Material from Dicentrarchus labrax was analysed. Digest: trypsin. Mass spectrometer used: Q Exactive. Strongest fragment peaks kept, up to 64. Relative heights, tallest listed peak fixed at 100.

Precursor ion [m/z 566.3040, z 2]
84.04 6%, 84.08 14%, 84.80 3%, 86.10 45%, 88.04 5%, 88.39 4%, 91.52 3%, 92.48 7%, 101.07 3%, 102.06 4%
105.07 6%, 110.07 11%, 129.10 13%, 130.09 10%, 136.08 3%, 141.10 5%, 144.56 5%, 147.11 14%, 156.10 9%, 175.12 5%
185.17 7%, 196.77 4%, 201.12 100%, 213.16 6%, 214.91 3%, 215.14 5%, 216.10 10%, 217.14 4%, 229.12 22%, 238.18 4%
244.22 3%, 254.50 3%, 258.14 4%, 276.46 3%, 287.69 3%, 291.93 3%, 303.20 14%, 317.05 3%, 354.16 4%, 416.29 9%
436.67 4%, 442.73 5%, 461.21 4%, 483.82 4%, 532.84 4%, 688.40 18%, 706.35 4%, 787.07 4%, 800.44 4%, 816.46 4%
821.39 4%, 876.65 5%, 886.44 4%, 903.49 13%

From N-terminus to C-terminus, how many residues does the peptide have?
11 residues in total.

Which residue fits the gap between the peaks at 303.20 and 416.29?
The gap comes to 113.09. The residue that fits is leucine or isoleucine (L/I), residue mass 113.08.

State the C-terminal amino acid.
K, lysine.

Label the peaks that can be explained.
y1 +K 147.11
y3 +GV 303.20
y4 +I 416.29
y7 +NSA 688.40
y8 +Q 816.46
y9 +S 903.49
b2 +DI 229.12
y1-H2O 129.10
y1-NH3 130.09
a1 88.04
a2 201.12
internal SQ 216.10
Q-NH3 immonium 84.04
K-NH3 immonium 84.08
L/I immonium 86.10
Q immonium 101.07

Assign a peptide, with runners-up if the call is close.
  DISQNSAIGVK (prob. 0.99)

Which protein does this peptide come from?
5'-3' exoribonuclease (xrn2, A0A8C4FAW2), residues 755 to 765.

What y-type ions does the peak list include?
y1, y3, y4, y7, y8 and y9.